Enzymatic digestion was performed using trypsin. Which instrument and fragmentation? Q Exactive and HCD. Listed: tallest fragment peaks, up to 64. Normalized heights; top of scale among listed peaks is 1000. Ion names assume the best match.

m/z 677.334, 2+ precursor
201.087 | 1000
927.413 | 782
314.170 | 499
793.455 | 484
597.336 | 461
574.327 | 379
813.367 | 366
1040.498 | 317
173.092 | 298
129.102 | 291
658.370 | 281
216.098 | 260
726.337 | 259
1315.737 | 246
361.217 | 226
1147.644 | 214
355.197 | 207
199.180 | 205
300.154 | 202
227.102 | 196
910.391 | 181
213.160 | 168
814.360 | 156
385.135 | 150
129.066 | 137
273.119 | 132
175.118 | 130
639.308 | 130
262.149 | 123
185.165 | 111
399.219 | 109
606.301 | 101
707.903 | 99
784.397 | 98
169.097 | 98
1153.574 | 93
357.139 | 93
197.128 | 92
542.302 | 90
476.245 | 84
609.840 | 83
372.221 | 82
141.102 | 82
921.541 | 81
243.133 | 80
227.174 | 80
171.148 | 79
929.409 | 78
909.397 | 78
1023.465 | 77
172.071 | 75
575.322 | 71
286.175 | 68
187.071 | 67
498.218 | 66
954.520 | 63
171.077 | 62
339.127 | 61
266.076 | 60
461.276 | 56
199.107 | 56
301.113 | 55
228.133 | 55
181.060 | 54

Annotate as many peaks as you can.
b_2: 201.087
y_8: 927.413
b_3: 314.170
y_7: 813.367
y_9: 1040.498
a_2: 173.092
y_6: 726.337
y_3: 361.217
int LL-CO: 199.180
y_8-NH3: 910.391
y_1: 175.118
y_5: 639.308
y_2: 262.149
y_10: 1153.574
y_4: 476.245
int EL: 243.133
int LL: 227.174
y_8-H2O: 909.397
y_9-NH3: 1023.465
a_3: 286.175
int LN: 228.133

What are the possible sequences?
  AELLNSSYDVSR | near certain

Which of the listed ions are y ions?
y1, y2, y3, y4, y5, y6, y7, y8, y9 and y10.

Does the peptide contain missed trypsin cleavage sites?
Count: 0.